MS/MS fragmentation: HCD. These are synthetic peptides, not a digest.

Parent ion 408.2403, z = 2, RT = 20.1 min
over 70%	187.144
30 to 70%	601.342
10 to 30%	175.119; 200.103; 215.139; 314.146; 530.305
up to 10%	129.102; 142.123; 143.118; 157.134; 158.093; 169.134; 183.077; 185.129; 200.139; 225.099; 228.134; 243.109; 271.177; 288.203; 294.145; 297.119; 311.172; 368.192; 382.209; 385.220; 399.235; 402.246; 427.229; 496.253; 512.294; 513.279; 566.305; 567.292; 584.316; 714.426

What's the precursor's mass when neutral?
Taking the proton mass 1.00728 off the m/z and then multiplying by 2 gives 814.466 Da.

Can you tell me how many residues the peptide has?
A total of 7 residues.

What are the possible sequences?
  TLAQNIR (99%)

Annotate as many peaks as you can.
internal LA-CO	157.134
y1-NH3	158.093
y1	175.119
internal LA	185.129
a2	187.144
internal AQ	200.103
internal NI-CO	200.139
b2	215.139
internal NI	228.134
internal QN	243.109
y2-NH3	271.177
y2	288.203
internal AQN	314.146
y3-NH3	385.220
parent-H2O^2	399.235
y3	402.246
internal LAQN	427.229
y4-H2O	512.294
y4-NH3	513.279
y4	530.305
y5-NH3	584.316
y5	601.342
y6	714.426

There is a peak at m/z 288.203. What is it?
At m/z 288.203 the ion is y2, which denotes the last 2 residues (IR), charge 1+.